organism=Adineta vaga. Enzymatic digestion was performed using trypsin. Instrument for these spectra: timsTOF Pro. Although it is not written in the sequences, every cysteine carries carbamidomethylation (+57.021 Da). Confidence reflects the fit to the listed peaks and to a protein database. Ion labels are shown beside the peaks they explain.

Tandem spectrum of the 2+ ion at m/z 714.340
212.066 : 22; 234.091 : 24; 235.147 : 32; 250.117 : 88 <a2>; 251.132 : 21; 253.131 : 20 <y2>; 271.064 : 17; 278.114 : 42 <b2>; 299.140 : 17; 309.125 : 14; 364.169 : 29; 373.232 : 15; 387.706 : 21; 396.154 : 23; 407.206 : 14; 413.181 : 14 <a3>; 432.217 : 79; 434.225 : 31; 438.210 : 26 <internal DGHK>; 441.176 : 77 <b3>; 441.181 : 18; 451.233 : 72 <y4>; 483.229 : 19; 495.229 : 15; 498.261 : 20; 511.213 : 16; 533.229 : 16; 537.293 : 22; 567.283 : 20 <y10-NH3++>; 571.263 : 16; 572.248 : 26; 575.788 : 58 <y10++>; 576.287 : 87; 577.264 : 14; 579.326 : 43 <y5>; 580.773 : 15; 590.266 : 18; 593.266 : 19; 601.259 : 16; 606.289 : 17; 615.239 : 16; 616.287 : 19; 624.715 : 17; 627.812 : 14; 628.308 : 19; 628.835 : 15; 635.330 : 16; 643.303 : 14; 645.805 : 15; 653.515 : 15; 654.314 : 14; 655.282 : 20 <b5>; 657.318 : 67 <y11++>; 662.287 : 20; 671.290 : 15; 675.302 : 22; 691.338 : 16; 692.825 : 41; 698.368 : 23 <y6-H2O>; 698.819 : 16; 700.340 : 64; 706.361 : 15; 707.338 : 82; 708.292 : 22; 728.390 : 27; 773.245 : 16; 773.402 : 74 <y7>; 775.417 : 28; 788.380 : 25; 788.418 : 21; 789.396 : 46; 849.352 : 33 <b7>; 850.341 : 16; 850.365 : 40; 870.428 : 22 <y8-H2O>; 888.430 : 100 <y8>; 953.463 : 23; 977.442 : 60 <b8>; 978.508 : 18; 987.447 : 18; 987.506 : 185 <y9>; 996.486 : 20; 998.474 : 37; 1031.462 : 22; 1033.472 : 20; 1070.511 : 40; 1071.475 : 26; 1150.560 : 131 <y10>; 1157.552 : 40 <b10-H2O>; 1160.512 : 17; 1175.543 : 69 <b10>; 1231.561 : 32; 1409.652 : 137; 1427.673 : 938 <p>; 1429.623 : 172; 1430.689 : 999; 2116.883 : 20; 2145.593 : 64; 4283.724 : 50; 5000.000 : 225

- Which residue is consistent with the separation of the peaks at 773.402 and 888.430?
  The gap amounts to 115.028; the matching residue is aspartate (D) at residue mass 115.027.

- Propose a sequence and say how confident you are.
  NYYVDGHKPTPH
Confidence in the match: high
Could also be: -

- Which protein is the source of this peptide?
  2Fe-2S ferredoxin-type domain-containing protein (XAT740_LOCUS10216, A0A814CP24, Adineta ricciae), residues 169 to 180 (not unique: other genes encoding it, 12).

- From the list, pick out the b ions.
  b2, b3, b5, b7, b8 and b10.

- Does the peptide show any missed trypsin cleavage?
  Zero missed sites.